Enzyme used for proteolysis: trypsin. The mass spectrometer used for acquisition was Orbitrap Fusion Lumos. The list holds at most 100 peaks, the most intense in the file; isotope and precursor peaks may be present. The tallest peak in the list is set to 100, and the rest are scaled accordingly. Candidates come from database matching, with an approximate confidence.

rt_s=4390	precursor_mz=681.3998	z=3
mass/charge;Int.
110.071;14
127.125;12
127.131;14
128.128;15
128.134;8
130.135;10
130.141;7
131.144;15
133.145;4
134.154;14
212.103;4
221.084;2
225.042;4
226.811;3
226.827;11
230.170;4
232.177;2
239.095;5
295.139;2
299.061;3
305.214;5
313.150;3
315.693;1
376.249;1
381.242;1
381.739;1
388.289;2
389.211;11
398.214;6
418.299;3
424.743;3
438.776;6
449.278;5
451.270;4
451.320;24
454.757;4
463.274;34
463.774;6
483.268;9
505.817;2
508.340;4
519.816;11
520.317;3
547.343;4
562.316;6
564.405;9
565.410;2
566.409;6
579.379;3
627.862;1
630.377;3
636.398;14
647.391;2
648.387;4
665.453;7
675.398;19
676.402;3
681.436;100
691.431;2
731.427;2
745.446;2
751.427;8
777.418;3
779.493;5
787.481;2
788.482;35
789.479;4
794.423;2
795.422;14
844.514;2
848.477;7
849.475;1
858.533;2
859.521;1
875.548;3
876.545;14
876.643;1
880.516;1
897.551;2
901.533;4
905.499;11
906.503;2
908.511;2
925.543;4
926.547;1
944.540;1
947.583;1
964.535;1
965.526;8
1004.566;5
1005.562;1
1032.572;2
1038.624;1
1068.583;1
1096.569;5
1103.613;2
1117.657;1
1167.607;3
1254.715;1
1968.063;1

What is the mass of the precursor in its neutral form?
2041.178 Da, the result of (m/z minus 1.00728) times 3.

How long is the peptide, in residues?
Length: 15 residues.

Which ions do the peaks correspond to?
{"451.32": "y1+ +K(+304.21)", "508.34": "y2+ +G", "579.38": "y3+ +A", "636.40": "y4+ +G", "751.43": "y5+ +N(+0.98)", "848.48": "y6+ +P", "424.74": "y6++", "905.50": "y7+ +G", "1004.57": "y8+ +V", "1117.66": "y9+ +L", "1254.72": "y10+ +H", "627.86": "y10++", "376.25": "b1+ +(+304.21)-A", "562.32": "b3+ +GE", "675.40": "b4+ +I", "788.48": "b5+ +L", "925.54": "b6+ +H", "463.27": "b6++", "1038.62": "b7+ +L", "519.82": "b7++", "897.55": "a6+", "110.07": "imm(H)", "305.21": "tag ion", "127.13": "reporter ion", "127.13": "reporter ion", "128.13": "reporter ion", "128.13": "reporter ion", "130.14": "reporter ion", "130.14": "reporter ion", "131.14": "reporter ion", "133.15": "reporter ion", "134.15": "reporter ion", "463.77": "b6++ iso1", "520.32": "b7++ iso1", "676.40": "b4+ iso1", "789.48": "b5+ iso1", "849.48": "y6+ iso1", "906.50": "y7+ iso1", "926.55": "b6+ iso1", "1005.56": "y8+ iso1"}

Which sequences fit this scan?
(+304.21)-AGEILHLVGPN(+0.98)GAGK(+304.21)
Confidence: almost certain, 99%

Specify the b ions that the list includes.
b1, b3, b4, b5, b6 and b7.

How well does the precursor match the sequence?
We calculate m/z 681.4012, so the error is -2.0 ppm.